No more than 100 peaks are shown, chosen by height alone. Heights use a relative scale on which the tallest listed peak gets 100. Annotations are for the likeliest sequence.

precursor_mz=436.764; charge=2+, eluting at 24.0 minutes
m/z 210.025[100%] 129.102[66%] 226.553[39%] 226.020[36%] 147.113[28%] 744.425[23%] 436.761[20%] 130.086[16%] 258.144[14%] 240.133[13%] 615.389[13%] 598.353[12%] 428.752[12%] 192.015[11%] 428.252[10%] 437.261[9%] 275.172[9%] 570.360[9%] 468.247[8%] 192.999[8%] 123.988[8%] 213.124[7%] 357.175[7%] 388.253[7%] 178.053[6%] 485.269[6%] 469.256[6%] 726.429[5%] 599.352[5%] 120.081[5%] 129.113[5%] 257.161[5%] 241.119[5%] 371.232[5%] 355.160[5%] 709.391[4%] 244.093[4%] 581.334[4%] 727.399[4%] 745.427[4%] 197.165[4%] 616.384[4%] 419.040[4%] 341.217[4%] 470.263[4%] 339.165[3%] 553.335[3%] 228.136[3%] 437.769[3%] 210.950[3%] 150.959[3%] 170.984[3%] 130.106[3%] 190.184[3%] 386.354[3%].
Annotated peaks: 147.113 = y1, 275.172 = y2, 388.253 = y3, 615.389 = y5, 744.425 = y6, 258.144 = b2, 485.269 = b4, 598.353 = b5, 726.429 = b6, 129.102 = y1-H2O, 130.086 = y1-NH3, 257.161 = y2-H2O, 371.232 = y3-NH3, 727.399 = y6-NH3, 240.133 = b2-H2O, 241.119 = b2-NH3, 355.160 = b3-NH3, 468.247 = b4-NH3, 581.334 = b5-NH3, 709.391 = b6-NH3, 570.360 = a5, 428.252 = prec-NH3²⁺, 436.761 = prec²⁺, 339.165 = internal ENL-H2O, 341.217 = internal NLL, 357.175 = internal ENL, 470.263 = internal ENLL, 130.106 = y1-H2O+i, 437.261 = prec²⁺+i, 599.352 = b5+i, 745.427 = y6+i
Leading candidate: KENLLQK
How sure: confident
Formula: C38H69N11O12; Calculated monoisotopic mass: 871.5127 Da; Intensity explained: 54%; Bonds covered: 5 of 6; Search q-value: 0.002; Stretches of unproven order: N3-L4

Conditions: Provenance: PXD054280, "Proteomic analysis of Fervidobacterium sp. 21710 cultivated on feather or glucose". Recorded for this sample: organism: Fervidobacterium sp; strain: DSM 21710; genome: CP126500. enzyme=trypsin. The data come from Orbitrap Exploris 480.